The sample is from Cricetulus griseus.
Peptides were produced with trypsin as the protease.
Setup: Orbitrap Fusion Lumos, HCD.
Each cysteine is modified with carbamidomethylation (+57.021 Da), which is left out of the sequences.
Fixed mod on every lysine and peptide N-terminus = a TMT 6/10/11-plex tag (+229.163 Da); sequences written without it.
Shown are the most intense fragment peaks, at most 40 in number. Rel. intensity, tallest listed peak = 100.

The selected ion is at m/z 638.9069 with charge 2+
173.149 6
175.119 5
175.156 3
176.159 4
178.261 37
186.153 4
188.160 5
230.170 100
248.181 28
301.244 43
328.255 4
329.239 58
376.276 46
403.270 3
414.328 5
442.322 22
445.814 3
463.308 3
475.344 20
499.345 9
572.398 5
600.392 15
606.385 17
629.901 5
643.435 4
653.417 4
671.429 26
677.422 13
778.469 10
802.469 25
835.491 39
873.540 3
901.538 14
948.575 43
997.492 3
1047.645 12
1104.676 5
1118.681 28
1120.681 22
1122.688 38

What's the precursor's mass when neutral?
Evaluating 2 × (m/z − 1.00728) gives 1275.799 Da.

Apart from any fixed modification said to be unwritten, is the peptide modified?
No.

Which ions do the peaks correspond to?
* 376.276 = y1 +K
* 475.344 = y2 +V
* 606.385 = y3 +M
* 677.422 = y4 +A
* 778.469 = y5 +T
* 835.491 = y6 +G
* 948.575 = y7 +I
* 329.239 = b1 +V
* 442.322 = b2 +I
* 499.345 = b3 +G
* 600.392 = b4 +T
* 671.429 = b5 +A
* 802.469 = b6 +M
* 901.538 = b7 +V
* 653.417 = b5-H2O
* 301.244 = a1
* 414.328 = a2
* 572.398 = a4
* 643.435 = a5
* 873.540 = a7
* 629.901 = p-H2O++
* 230.170 = cleaved tag

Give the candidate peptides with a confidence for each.
VIGTAMVK (0.99)

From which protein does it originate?
Small ribosomal subunit protein uS17m (Mrps17, G3I2M4), residues 17 to 24.

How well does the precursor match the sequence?
Taking 638.9068 as the calculated m/z, the error equals +0.2 ppm.